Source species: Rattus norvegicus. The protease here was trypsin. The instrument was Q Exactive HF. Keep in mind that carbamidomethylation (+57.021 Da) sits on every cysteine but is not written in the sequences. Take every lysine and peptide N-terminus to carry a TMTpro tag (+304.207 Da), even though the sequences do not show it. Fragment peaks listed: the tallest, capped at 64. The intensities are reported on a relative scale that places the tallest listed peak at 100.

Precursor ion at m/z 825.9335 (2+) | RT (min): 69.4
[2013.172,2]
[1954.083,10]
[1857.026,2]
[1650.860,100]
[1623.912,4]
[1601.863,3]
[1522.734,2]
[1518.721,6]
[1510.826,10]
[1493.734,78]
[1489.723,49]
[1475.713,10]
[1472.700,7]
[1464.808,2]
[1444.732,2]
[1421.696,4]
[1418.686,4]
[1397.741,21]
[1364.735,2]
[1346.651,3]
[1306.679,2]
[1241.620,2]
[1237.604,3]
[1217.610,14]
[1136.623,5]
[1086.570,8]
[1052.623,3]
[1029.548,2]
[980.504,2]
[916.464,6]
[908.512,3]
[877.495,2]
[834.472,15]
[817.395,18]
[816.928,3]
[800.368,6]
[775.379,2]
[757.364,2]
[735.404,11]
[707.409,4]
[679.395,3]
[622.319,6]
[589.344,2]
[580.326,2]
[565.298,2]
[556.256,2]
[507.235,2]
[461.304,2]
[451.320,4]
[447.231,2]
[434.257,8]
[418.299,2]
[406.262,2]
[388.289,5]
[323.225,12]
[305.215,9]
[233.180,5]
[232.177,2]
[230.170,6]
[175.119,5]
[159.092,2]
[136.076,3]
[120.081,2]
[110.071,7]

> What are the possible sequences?
EMGIVPSWGGASR
Certainty: 0.99

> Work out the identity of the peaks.
p at 1650.86, y8 at 817.40, b5 at 834.47, y12 at 1217.61, b4 at 735.40, cleaved tag at 305.22, b1 at 434.26, y11 at 1086.57, y9 at 916.46, y8-NH3 at 800.37, b3 at 622.32, y1 at 175.12, a4 at 707.41, p-H2O^2 at 816.93, b2 at 565.30, Imm-W at 159.09, y10 at 1029.55, a1 at 406.26, y5 at 447.23, internal PSWGGA at 556.26

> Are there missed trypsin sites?
There are none.

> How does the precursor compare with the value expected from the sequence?
The computed m/z is 825.9333; the error is therefore +0.3 ppm.